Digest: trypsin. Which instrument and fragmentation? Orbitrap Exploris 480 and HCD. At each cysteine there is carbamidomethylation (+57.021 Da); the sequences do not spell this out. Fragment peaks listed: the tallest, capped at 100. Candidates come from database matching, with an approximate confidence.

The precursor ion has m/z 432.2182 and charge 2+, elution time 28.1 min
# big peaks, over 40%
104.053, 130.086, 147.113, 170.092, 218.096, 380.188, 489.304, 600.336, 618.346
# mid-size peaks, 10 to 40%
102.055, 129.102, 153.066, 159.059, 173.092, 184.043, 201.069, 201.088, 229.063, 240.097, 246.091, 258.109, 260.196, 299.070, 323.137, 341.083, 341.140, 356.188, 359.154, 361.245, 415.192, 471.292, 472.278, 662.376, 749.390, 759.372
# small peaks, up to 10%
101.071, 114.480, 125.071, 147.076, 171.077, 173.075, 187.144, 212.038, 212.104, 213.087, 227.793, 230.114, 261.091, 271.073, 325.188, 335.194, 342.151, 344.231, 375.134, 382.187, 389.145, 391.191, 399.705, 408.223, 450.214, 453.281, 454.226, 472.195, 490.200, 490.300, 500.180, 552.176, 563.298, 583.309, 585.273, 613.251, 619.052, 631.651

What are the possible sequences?
NMEQTIK (prob. 99%)

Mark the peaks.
{"101.071": "Imm-Q", "102.055": "Imm-E", "104.053": "Imm-M", "129.102": "y1-H2O+", "130.086": "y1-NH3+", "147.113": "y1+", "212.104": "internal QT-H2O", "218.096": "a2+", "229.063": "b2-NH3+", "230.114": "internal QT", "240.097": "internal EQ-H2O", "246.091": "b2+", "258.109": "internal EQ", "260.196": "y2+", "261.091": "internal ME", "359.154": "internal EQT", "361.245": "y3+", "375.134": "b3+", "471.292": "y4-H2O+", "472.278": "y4-NH3+", "489.304": "y4+", "490.200": "internal MEQT", "600.336": "y5-H2O+", "618.346": "y5+", "749.390": "y6+"}